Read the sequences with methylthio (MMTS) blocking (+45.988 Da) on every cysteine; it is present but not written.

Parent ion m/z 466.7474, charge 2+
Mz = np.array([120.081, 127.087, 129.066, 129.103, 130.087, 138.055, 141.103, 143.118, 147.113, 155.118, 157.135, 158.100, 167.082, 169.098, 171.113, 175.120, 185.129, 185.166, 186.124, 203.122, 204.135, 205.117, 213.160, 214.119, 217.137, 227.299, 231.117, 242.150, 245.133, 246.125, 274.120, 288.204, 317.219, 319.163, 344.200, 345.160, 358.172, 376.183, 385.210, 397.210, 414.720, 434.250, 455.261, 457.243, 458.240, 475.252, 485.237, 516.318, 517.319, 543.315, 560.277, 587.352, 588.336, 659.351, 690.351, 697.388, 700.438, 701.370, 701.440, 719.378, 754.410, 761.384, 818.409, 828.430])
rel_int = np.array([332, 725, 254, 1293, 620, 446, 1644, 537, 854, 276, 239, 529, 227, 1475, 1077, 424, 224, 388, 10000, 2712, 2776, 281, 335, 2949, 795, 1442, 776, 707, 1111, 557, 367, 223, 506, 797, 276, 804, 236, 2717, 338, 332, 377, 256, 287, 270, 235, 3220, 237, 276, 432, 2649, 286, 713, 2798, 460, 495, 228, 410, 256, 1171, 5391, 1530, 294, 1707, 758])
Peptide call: NVMLVGDGK - high, 99%
Elemental formula: C39H69N11O13S
Monoisotopic mass: 931.4797 Da
Precursor mass error: +0.6 ppm
Order taken from the database: N1-V2
Peak labels:
* 129.103 = y1-H2O
* 130.087 = y1-NH3
* 147.113 = y1
* 185.166 = internal LV-CO
* 186.124 = a2
* 203.122 = internal VM-CO
* 204.135 = y2
* 213.160 = internal LV
* 214.119 = b2
* 217.137 = internal ML-CO
* 231.117 = internal VM
* 245.133 = internal ML
* 319.163 = y3
* 344.200 = internal VML
* 345.160 = b3
* 358.172 = y4-H2O
* 376.183 = y4
* 385.210 = internal LVGD
* 457.243 = y5-H2O
* 458.240 = b4
* 475.252 = y5
* 588.336 = y6
* 701.370 = y7-H2O
* 719.378 = y7

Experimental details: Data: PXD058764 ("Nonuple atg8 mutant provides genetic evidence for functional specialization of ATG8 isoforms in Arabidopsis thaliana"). Sample species: Arabidopsis thaliana. The sample: strain: Col-0; material: seedlings, 7-day-old; extract: streptavidin pull-down of biotinylated proteins, on-bead trypsin digest. Proteins were cut into peptides with trypsin. Acquisition: HCD on Orbitrap Exploris 480.